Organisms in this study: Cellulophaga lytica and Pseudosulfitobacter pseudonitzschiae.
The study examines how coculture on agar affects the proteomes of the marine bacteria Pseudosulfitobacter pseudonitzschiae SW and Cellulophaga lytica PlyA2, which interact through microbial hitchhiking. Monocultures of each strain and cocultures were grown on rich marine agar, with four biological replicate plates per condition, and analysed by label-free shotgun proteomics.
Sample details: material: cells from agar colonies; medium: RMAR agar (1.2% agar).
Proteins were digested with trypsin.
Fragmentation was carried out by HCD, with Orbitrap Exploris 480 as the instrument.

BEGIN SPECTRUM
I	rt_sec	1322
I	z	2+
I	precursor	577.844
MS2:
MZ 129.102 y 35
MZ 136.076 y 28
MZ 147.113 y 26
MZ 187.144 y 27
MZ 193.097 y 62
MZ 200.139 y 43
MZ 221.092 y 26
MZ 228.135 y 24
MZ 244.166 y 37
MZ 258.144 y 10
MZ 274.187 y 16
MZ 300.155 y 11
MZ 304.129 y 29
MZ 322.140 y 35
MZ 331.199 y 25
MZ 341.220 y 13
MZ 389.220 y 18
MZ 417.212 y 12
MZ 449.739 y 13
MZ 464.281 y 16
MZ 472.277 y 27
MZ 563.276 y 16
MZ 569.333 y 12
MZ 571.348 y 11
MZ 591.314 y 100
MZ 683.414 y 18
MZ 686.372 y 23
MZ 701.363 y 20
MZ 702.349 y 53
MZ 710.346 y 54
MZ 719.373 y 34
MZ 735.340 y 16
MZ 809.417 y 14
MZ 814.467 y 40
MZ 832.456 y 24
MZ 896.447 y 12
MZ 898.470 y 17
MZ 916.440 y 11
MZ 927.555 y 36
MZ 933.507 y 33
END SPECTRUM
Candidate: NLLKN(deam)VPVEK [99%]
Explained intensity: 31%; Bond coverage: 6 of 9; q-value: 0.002; Organism: Cellulophaga lytica; Observed mass: 1153.673 Da; Order not fixed by the main ion series: N1-L2, P7-E9
Labelled peaks: y1-H2O 129.10, y1 147.11, a2 200.14, b2 228.14, y2-H2O 258.14, b3 341.22, y8^2 464.28, y4 472.28, parent-NH3^2 569.33, y5 571.35, b6 683.41, y6 686.37, y7 814.47, y8 927.56